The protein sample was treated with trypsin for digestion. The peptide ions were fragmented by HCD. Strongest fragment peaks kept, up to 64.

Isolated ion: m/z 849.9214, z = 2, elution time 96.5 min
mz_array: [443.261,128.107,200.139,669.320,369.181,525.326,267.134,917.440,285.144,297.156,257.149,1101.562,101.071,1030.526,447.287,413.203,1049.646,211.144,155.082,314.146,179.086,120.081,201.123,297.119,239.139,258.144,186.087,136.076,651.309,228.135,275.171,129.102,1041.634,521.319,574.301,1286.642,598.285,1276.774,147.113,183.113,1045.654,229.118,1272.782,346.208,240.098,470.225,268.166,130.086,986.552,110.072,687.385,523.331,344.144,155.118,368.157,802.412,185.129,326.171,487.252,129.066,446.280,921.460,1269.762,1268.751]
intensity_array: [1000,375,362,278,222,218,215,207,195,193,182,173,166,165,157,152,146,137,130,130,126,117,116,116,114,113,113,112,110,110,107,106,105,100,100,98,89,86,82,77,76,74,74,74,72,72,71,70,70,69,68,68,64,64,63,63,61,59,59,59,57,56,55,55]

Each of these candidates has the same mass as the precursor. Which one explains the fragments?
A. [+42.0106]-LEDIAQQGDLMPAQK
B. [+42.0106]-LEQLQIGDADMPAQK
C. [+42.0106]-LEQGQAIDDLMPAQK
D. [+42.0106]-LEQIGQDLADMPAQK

Option C: [+42.0106]-LEQGQAIDDLMPAQK.

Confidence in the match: almost certain
Peaks accounted for: immonium Q 101.071, a1 128.107, y1-H2O 129.102, y1-NH3 130.086, y1 147.113, internal-AI 185.129, internal-QG 186.087, internal-ID-CO 201.123, internal-ID 229.118, a2 257.149, y2-NH3 258.144, b2-H2O 267.134, y2 275.171, b2 285.144, internal-PAQ 297.156, internal-QGQ 314.146, internal-IDD 344.144, y3 346.208, b3 413.203, y4 443.261, b4 470.225, y5 574.301, b5 598.285, b6-H2O 651.309, b6 669.320, y6 687.385, y7 802.412, y8 917.440, y9 1030.526, y10 1101.562, y12 1286.642